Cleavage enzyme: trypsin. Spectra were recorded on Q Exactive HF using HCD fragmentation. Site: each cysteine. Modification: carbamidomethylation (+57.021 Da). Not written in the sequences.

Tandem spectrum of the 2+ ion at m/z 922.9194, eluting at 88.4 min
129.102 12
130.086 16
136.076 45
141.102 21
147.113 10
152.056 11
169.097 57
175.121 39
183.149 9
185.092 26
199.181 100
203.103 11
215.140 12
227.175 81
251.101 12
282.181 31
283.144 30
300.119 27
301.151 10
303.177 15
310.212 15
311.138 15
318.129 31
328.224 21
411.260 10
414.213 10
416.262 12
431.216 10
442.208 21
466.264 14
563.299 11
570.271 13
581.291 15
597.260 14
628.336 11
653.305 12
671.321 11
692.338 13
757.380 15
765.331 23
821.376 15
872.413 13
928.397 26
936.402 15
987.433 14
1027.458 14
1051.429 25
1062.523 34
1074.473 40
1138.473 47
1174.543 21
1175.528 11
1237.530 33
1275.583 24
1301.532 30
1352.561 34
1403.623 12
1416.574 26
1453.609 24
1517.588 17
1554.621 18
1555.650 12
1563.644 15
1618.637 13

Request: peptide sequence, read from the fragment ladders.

Precursor record: m/z 922.9194 | charge 2+ | neutral mass 1843.824 Da.

We read the y series from the C-terminus, starting from water plus a proton (19.018):
y1 175.121: +156.103 = R
y2 303.177: +128.056 = Q
y3 416.262: +113.085 = L/I
y4 563.299: +147.037 = M(+15.99)
y5 692.338: +129.039 = E
y6 821.376: +129.038 = E
y7 936.402: +115.026 = D
y8 1051.429: +115.027 = D
y9 1138.473: +87.044 = S
y10 1301.532: +163.059 = Y
y11 1416.574: +115.042 = D
MH+ - last y ion: 428.26 = a gap (residues unknown)

b series (read from the N-terminus; start 1.007, a proton):
b2 227.175: +226.168 = perhaps L/I + L/I
b3 328.224: +101.049 = T

Between the cleavages of b 328.224 and y 1416.574, by the precursor mass: 101.04 = T

Partial sequence: (226.168 Da)TTDYSDDEEM[Oxidation]LQR. Any L could be I.

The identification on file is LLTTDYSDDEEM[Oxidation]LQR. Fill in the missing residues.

The gap of 226.168 is LL, calculated 226.168.
The whole peptide comes to 1843.815 Da, against 1843.824 measured.

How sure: firm, 99%
Labelled peaks:
136.08 imm(Y)
175.12 y1
199.18 a2
227.18 b2
300.12 internal-TTD-H2O
303.18 y2
310.21 b3-H2O
318.13 internal-TTD
328.22 b3
411.26 b4-H2O
416.26 y3
431.22 internal-LTTD
563.30 y4
692.34 y5
757.38 y6-CH4SO
821.38 y6
872.41 y7-CH4SO
936.40 y7
987.43 y8-CH4SO
1051.43 y8
1074.47 y9-CH4SO
1138.47 y9
1237.53 y10-CH4SO
1301.53 y10
1352.56 y11-CH4SO
1416.57 y11
1453.61 y12-CH4SO
1517.59 y12
1618.64 y13